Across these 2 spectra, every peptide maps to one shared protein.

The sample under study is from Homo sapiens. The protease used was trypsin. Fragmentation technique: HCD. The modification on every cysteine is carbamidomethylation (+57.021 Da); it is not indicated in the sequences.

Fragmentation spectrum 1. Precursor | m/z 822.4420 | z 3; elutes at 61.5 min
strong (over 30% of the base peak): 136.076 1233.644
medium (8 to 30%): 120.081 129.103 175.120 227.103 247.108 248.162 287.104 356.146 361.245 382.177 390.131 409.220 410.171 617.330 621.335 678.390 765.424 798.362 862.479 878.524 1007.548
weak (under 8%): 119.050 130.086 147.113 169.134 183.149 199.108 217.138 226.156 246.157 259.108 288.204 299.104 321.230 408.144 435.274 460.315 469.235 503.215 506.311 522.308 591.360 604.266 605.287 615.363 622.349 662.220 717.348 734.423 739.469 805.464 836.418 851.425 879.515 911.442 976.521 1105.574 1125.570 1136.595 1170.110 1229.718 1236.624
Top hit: RKPIMIITEFMENGALDAFLR
P(correct): 0.99
Alternatives: none
Fragment matches:
m/z 120.08: F immonium
m/z 175.12: y1
m/z 288.20: y2
m/z 435.27: y3
m/z 506.31: y4
m/z 615.36: b10(2+)
m/z 621.34: y5
m/z 734.42: y6
m/z 739.47: b6
m/z 805.46: y7
m/z 862.48: y8
m/z 976.52: y9
m/z 1105.57: y10
m/z 1229.72: b10
m/z 1236.62: y11

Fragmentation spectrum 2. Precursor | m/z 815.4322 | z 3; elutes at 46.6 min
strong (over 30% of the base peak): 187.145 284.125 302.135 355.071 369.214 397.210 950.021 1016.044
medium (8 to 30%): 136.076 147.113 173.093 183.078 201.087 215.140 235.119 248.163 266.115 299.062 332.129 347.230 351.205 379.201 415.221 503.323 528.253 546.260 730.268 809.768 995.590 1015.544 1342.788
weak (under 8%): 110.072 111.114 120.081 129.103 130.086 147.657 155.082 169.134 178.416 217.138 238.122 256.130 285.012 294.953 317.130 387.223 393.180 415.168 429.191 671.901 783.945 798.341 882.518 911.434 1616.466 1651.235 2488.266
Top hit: EATIMGQFSHPHILHLEGVVTK
P(correct): 0.99
Alternatives: none
Fragment matches:
m/z 110.07: H immonium
m/z 120.08: F immonium
m/z 129.10: y1-18
m/z 130.09: y1-17
m/z 147.11: y1
m/z 173.09: a2
m/z 183.08: b2-18
m/z 201.09: b2
m/z 215.14: y4-17(2+)
m/z 235.12: internal-HP
m/z 248.16: y2
m/z 284.13: b3-18
m/z 302.14: b3
m/z 317.13: internal-MGQ
m/z 347.23: y3
m/z 387.22: a4
m/z 397.21: b4-18
m/z 415.22: b4
m/z 503.32: y5
m/z 528.25: b5-18
m/z 546.26: b5
m/z 671.90: y12(2+)
m/z 783.95: y14(2+)
m/z 809.77: prec-17(3+)
m/z 882.52: y8
m/z 950.02: y17(2+)
m/z 995.59: y9
m/z 1015.54: y18(2+)
m/z 1016.04: y18(2+) M+1
m/z 1342.79: y12

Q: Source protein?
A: Ephrin type-A receptor 1 (EPHA1, P21709).

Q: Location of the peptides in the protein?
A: EATIMGQFSHPHILHLEGVVTK (673-694), RKPIMIITEFMENGALDAFLR (695-715).

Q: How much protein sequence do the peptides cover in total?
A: Out of 976 residues, 43; that is 4%.